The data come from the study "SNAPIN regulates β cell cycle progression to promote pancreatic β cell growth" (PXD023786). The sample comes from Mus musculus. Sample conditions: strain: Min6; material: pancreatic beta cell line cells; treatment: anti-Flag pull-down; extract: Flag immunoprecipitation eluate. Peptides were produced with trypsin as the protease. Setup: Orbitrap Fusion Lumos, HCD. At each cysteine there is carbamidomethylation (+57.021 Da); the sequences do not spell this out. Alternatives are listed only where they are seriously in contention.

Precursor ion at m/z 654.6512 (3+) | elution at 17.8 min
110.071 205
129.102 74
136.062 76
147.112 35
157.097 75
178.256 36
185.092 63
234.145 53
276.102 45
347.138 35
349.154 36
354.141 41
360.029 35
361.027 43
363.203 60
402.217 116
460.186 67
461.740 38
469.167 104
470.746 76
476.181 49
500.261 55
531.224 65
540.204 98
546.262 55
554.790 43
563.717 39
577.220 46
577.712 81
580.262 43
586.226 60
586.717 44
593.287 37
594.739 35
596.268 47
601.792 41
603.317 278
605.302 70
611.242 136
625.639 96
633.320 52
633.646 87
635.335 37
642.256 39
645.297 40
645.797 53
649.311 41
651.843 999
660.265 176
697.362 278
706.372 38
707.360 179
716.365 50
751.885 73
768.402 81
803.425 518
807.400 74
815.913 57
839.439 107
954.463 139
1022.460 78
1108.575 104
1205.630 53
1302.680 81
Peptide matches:
#1 SPM[+15.9949]QAEPPPAHPAAAASTSK: secure
Modifications: oxidation on M3
Chemical formula: C83H132N24O29S
Theoretical neutral mass: 1960.9313 Da
Precursor error: +0.3 ppm
Share of listed intensity explained: 69%
Cleavages seen: 14 of 19
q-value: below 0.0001
Taxon: Mus musculus
Measured neutral mass: 1960.932 Da
Annotation:
mz,ion
110.071,imm H
129.102,y1-H2O
147.112,y1
157.097,a2
185.092,b2
234.145,y2
276.102,internal M[+15.9949]Q
347.138,internal M[+15.9949]QA
363.203,internal PPPA
402.217,y9++
460.186,b4
461.740,y10-H2O++
470.746,y10++
476.181,internal M[+15.9949]QAE
500.261,internal PPPAH
531.224,b5
554.790,y12++
580.262,b11++
593.287,y18+++
596.268,b6-CH4SO
603.317,y13++
625.639,y19+++
633.320,precursor-CH4SO+++
635.335,y7
642.256,b6-H2O
651.843,y14++
660.265,b6
706.372,y8
707.360,y15-H2O++
716.365,y15++
751.885,y16++
803.425,y9
807.400,y17-NH3++
815.913,y17++
1022.460,b10
1108.575,y12
1205.630,y13
1302.680,y14